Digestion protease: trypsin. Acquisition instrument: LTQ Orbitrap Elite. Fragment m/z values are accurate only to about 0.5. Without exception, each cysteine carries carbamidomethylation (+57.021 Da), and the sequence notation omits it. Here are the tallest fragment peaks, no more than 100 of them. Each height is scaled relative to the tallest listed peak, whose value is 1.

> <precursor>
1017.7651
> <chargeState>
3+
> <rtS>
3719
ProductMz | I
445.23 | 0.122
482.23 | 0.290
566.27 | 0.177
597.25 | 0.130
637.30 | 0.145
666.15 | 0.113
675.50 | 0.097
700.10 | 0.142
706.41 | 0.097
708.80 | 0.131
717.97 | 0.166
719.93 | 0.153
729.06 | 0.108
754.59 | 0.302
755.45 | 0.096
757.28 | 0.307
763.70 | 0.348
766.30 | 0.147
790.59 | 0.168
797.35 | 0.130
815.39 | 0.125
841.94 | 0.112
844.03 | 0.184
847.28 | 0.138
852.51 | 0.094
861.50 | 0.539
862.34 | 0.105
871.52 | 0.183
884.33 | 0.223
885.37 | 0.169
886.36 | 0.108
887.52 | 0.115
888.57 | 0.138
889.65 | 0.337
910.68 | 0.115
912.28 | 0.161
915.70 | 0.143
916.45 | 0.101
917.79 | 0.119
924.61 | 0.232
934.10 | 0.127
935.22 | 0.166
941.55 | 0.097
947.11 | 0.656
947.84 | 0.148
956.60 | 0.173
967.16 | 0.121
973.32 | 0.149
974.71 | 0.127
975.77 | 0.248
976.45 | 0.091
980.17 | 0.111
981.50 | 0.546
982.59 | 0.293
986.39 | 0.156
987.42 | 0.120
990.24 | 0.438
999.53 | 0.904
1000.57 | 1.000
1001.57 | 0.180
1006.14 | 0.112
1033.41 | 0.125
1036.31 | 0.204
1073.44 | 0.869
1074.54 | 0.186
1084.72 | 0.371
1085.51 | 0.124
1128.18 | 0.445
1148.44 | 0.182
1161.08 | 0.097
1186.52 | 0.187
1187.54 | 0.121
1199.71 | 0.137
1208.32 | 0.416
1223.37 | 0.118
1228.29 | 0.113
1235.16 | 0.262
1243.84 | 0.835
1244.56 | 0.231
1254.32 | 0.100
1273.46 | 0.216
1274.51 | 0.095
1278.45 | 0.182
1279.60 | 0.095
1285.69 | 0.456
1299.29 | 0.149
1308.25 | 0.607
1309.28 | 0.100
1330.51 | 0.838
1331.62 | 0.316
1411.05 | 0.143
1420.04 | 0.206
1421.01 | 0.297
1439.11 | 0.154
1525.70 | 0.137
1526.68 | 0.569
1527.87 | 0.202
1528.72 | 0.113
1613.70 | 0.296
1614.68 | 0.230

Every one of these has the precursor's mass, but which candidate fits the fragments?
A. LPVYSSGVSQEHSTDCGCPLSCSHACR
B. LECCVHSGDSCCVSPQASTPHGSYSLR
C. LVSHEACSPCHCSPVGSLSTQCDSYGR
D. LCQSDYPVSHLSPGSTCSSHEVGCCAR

Candidate C, LVSHEACSPCHCSPVGSLSTQCDSYGR. Number of matched b and y ions: 6 for A, 5 for B, 38 for C and 6 for D.

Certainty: 99%
Peaks accounted for: 482.23 y4, 597.25 y5 +D, 757.28 y6 +C, 885.37 y7 +Q, 986.39 y8 +T, 1073.44 y9 +S, 1186.52 y10 +L, 1273.46 y11 +S, 1330.51 y12 +G, 1526.68 y14 +PV, 1613.70 y15 +S, 887.52 y16^2 +C, 1084.72 y19^2 +PCH, 1128.18 y20^2 +S, 1208.32 y21^2 +C, 1243.84 y22^2 +A, 1308.25 y23^2 +E, 1420.04 y25^2 +SH, 566.27 b5, 637.30 b6 +A, 797.35 b7 +C, 884.33 b8 +S, 981.50 b9 +P, 1278.45 b11 +CH, 719.93 b12^2 +C, 861.50 b15^2 +SPV, 889.65 b16^2 +G, 990.24 b18^2 +SL, 1033.41 b19^2 +S, 1228.29 b22^2 +TQC, 1285.69 b23^2 +D, 1439.11 b26^2 +SYG, 852.51 b15-18^2, 763.70 y14^2 or b13^2, 947.11 y25^3 or y17-18^2, 1411.05 b25^2 or y25-18^2, 886.36 y7 M+1, 982.59 b9 M+1, 987.42 y8 M+1, 1074.54 y9 M+1, 1187.54 y10 M+1, 1274.51 y11 M+1, 1279.60 b11 M+1, 1331.62 y12 M+1, 1527.87 y14 M+1, 1614.68 y15 M+1